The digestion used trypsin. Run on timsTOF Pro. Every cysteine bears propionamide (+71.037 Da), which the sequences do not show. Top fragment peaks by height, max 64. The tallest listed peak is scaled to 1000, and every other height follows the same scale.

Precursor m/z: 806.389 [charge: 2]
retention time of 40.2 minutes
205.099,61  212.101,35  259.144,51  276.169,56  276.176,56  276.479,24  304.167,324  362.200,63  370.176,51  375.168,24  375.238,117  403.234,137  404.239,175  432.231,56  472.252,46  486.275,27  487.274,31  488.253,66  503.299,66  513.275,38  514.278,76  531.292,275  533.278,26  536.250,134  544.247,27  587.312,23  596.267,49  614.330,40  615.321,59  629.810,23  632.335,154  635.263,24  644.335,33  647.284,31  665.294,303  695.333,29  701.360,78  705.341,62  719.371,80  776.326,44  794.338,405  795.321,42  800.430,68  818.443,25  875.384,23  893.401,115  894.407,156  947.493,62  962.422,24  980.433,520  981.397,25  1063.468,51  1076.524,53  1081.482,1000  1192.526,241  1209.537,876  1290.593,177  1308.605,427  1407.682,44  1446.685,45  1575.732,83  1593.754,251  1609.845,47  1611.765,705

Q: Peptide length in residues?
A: The peptide has 14 residues.

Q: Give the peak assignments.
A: y9 (1081.48), y10 (1209.54), precursor (1611.77), y8 (980.43), y11 (1308.61), y6 (794.34), b3 (304.17), y5 (665.29), b5 (531.29), y10-NH3 (1192.53), y11-H2O (1290.59), b6 (632.34), b4 (403.23), y4 (536.25), a4 (375.24), y7 (893.40), b7 (719.37), b7-H2O (701.36), b8-H2O (800.43), a5 (503.30), y3 (362.20), b9 (947.49), b2 (205.10), b6-NH3 (615.32), a3 (276.17), b10 (1076.52), y9-H2O (1063.47), y10-H2O^2 (596.27), y13-H2O (1446.69), y12 (1407.68), y6-H2O (776.33), b6-H2O (614.33), b5-H2O (513.28), y5-H2O (647.28), y12-H2O^2 (695.33), b8 (818.44), y8-H2O (962.42), y7-H2O (875.38)

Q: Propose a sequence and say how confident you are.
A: FGVVQTSVEECSQK (confidence 0.99)

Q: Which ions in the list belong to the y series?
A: y3, y4, y5, y6, y7, y8, y9, y10, y11 and y12.

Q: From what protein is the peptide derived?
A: H(+)/Cl(-) exchange transporter 6 (CLCN6, P51797), residues 110 to 123.

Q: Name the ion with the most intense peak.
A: m/z 1081.482 represents y9, namely the last 9 residues (TSVEECSQK), charge 1+.